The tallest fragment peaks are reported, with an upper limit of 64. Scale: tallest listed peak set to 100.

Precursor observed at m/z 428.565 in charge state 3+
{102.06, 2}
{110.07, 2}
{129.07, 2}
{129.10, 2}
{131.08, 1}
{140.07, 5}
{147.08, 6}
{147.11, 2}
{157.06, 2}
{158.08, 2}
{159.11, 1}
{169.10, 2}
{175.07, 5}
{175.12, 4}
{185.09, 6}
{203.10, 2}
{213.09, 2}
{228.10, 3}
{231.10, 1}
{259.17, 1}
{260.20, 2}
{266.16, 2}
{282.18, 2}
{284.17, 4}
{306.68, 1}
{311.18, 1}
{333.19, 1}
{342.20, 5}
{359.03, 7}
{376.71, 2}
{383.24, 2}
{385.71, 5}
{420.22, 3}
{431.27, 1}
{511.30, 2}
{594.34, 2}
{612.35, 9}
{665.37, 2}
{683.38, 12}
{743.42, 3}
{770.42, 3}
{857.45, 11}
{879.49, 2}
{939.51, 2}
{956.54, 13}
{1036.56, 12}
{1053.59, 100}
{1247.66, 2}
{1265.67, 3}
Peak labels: 175.12 y1 +R | 431.27 y3 +QK | 743.42 y6 +PSQ | 956.54 y8 +GR | 1053.59 y9 +P | 231.10 b2 +ET | 939.51 y8-NH3 | 1036.56 y9-NH3 | 213.09 b2-H2O | 102.06 a1 | 203.10 a2 | 185.09 int PS | 311.18 int PGR
Candidate: ETPGRPSQQKR (confident, 98%)
PTMs: none | Theoretical neutral mass: 1282.6742 Da | Intensity explained: 56% | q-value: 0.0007 | Protein: DNA topoisomerase 2-binding protein 1 (TOPBP1, Q92547) | Residues: 847-857 | Species: Homo sapiens | Order not shown by the fragments: E1-T2, G4-R5, P6-Q8, Q9-K10

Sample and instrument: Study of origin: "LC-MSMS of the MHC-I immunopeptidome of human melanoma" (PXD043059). organism=Homo sapiens. Conditions of this sample: extract: MHC class I immunoprecipitated peptides. No protease was used to prepare these peptides. The mass spectrometer was orbitrap.